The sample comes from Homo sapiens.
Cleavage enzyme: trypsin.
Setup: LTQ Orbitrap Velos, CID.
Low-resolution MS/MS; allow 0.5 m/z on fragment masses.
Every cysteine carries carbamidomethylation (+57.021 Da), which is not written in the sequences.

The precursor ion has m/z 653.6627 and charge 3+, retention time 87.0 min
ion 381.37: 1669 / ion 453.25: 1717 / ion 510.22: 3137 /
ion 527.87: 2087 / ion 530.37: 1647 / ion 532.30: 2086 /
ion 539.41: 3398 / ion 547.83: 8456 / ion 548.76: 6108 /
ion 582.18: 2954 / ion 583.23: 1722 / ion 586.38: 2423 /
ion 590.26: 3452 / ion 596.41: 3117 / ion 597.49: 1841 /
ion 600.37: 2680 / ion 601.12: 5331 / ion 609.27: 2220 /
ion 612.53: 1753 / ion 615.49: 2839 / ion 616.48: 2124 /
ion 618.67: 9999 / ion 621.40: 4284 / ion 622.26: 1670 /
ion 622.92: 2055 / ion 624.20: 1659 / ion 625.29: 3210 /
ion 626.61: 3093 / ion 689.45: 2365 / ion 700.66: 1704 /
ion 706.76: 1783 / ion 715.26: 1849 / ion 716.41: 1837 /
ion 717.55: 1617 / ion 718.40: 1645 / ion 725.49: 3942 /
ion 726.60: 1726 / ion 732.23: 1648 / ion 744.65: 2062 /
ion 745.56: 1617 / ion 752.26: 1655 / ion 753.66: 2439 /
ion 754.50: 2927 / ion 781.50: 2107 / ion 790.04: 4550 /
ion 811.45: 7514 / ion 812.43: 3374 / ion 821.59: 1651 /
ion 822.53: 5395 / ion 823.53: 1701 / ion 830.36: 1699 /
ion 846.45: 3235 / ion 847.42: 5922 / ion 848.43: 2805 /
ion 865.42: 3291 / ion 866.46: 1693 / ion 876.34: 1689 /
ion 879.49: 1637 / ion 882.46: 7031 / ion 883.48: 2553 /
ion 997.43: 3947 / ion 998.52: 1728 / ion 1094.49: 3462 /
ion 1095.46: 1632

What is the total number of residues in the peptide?
It contains 17 residues.

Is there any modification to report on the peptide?
Yes. Present: a heavy SILAC label on K6 and a heavy SILAC label on K17.

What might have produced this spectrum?
DSLHEK(+8)FPDAGEDELLK(+8) (99%)

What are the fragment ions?
381.37: y3
510.22: y4
625.29: y5
811.45: y7
882.46: y8
997.43: y9
1094.49: y10
547.83: y10++
621.40: y11++
689.45: y12++
822.53: y14++
453.25: b4
582.18: b5
718.40: b6
865.42: b7
539.41: b9++
725.49: b13++
790.04: b14++
846.45: b15++
847.42: b7-H2O
530.37: b9-H2O++
812.43: y7 isotope
848.43: b7-H2O isotope
866.46: b7 isotope
883.48: y8 isotope
998.52: y9 isotope
1095.46: y10 isotope